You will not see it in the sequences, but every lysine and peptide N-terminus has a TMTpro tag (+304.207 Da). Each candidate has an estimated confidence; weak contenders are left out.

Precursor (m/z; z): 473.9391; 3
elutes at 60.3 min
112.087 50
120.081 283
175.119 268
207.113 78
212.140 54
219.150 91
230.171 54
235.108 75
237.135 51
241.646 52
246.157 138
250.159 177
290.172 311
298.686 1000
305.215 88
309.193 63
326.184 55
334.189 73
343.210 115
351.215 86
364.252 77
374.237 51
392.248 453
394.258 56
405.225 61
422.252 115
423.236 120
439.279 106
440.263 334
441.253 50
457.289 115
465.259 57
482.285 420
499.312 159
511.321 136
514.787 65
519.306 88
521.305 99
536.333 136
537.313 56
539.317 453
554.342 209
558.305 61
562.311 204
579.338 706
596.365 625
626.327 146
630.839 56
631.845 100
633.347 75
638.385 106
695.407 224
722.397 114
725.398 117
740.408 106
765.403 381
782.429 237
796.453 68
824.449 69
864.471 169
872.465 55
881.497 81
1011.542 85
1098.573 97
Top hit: SFVGEPPRAR, high, 99%
Formula: C57[13C]7H103N17[15N]2O17; Mass error: -0.0 ppm; Explained intensity: 69%; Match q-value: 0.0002; Protein's organism: Mus musculus; Precursor neutral mass: 1418.795 Da
Labelled peaks: y1 = 175.119 | y2 = 246.157 | y4 = 499.312 | y4²⁺ = 250.159 | y5 = 596.365 | y5²⁺ = 298.686 | y7 = 782.429 | y8 = 881.497 | y8²⁺ = 441.253 | y9²⁺ = 514.787 | b1 = 392.248 | b2 = 539.317 | b3 = 638.385 | b4 = 695.407 | b5 = 824.449 | y4-NH3 = 482.285 | y4-NH3²⁺ = 241.646 | y5-NH3 = 579.338 | y5-NH3²⁺ = 290.172 | y7-NH3 = 765.403 | y8-NH3 = 864.471 | y9-NH3 = 1011.542 | b2-H2O = 521.305 | a1 = 364.252 | a2 = 511.321 | a5 = 796.453 | int. PPR = 351.215 | int. PPRA = 422.252 | immonium R-NH3 = 112.087 | immonium F = 120.081 | tag ion = 305.215

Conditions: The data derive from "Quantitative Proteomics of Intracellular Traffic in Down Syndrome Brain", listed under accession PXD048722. Sample species: Mus musculus. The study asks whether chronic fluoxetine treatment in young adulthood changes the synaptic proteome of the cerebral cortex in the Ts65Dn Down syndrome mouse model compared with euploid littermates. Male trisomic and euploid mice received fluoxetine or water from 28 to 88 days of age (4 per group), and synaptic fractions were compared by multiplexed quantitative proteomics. Enzymatic digestion was performed using trypsin. The peptides were measured on Orbitrap Fusion.